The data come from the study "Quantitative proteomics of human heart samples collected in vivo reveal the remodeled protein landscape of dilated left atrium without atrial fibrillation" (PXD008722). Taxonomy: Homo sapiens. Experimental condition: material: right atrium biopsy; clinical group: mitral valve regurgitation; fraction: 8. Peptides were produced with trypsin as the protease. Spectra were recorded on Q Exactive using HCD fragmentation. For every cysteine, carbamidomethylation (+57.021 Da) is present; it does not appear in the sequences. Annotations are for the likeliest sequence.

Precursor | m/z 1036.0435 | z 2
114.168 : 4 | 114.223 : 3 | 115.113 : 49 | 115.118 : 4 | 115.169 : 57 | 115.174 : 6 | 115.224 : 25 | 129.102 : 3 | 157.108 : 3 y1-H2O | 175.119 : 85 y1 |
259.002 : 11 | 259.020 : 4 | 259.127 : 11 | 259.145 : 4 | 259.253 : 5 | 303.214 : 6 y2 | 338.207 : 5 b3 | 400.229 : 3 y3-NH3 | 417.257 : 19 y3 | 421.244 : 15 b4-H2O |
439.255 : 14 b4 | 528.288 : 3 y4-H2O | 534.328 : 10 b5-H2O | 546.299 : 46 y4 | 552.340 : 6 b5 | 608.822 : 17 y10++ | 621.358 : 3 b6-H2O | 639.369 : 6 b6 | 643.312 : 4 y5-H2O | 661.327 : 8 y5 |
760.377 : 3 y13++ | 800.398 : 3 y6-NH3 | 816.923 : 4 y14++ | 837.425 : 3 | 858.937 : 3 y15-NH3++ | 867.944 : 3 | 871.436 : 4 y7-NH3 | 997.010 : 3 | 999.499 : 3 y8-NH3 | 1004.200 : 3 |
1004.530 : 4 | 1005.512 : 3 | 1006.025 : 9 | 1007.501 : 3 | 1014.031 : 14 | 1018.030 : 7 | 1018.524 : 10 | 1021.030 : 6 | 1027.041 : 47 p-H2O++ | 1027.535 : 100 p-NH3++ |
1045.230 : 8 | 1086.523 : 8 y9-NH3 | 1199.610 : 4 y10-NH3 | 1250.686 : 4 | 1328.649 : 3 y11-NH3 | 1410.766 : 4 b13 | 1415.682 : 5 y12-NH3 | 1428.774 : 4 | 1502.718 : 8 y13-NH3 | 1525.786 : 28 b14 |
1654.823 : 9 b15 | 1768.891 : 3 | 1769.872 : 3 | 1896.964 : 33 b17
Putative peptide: (-17.03)-QLLTLSSELSQARDENKR
Estimated confidence: 99%
Modified residues: cyclisation to pyroglutamate on the N-terminus | Calculated mass: 2070.0705 Da | Intensity explained: 65% | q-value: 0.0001 | Neutral mass: 2070.072 Da